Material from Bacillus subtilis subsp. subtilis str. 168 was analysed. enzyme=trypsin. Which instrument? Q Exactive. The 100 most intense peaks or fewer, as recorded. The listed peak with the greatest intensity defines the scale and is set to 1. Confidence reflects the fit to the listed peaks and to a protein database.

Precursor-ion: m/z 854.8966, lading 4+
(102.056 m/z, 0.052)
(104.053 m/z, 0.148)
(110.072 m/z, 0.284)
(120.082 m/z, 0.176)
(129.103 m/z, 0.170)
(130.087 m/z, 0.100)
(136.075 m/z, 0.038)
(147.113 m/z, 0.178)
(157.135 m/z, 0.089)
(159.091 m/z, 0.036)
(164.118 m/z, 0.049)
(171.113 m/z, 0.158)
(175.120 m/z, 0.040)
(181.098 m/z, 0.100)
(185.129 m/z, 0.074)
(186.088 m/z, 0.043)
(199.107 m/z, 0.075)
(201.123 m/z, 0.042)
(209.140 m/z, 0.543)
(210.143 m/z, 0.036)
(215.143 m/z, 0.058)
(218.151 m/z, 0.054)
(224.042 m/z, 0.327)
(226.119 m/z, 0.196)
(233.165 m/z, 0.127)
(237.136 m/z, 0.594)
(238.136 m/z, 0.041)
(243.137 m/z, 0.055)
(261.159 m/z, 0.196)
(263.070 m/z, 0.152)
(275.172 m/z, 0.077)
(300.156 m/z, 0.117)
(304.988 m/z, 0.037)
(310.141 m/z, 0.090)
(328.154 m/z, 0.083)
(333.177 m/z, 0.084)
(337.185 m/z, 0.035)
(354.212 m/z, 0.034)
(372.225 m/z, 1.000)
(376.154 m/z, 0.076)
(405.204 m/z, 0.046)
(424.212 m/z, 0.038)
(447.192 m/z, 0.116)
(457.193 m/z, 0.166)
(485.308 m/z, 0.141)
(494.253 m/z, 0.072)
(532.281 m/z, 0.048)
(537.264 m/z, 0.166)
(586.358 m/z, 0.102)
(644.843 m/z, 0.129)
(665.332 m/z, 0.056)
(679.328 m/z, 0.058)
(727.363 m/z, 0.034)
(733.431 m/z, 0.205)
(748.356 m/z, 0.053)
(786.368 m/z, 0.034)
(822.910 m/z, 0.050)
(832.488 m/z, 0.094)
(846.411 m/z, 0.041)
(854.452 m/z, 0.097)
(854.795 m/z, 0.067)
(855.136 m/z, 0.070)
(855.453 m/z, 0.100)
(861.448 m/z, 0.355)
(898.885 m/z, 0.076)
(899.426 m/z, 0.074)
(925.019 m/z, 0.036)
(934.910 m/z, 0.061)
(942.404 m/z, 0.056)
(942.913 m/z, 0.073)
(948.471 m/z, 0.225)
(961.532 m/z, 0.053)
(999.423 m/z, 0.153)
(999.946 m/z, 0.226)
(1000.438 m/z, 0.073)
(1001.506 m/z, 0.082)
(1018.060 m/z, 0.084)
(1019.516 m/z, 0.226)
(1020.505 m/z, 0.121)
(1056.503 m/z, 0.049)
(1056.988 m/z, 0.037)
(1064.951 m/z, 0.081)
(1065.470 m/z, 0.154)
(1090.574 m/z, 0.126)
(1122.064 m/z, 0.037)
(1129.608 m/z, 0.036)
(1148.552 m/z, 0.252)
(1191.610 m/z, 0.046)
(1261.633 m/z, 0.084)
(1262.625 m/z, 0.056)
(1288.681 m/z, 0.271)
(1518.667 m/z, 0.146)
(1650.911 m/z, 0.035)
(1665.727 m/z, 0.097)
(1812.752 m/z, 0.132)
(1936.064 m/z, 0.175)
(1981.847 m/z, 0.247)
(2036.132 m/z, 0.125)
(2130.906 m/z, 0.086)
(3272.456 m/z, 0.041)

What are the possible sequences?
HVWAGAGSVNESGHEFM[+15.9949]ANMPTEEVFTLPQK, probability 85%; else HVWAGAGSVNESGHEFMANM[+15.9949]PTEEVFTLPQK, probability 10%
The site of the modification is ambiguous.

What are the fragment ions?
imm(E) 102.056, imm(M) 104.053, imm(H) 110.072, imm(F) 120.082, y1-H2O+ 129.103, y1-NH3+ 130.087, y1+ 147.113, imm(W) 159.091, PT-CO internal 171.113, PT-H2O internal 181.098, AN internal 186.088, PT internal 199.107, a2+ 209.140, a2+ iso1 210.143, PQ internal 226.119, b2+ 237.136, y2+ 275.172, y3-H2O+ 354.212, y3+ 372.225, b3-H2O+ 405.204, b9-H2O++ 424.212, PTEE internal 457.193, y4+ 485.308, b4+ 494.253, y5+ 586.358, y11++ 644.843, b7+ 679.328, y6+ 733.431, b8-H2O+ 748.356, y7+ 832.488, b18++ 942.404, b18++ iso1 942.913, y8+ 961.532, b19++ 999.423, b20++ 1064.951, y9+ 1090.574, y10+ 1191.610, y11+ 1288.681, b15+ 1518.667, b16+ 1665.727, b17+ 1812.752

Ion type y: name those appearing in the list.
y1, y2, y3, y4, y5, y6, y7, y8, y9, y10 and y11.

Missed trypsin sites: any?
Zero.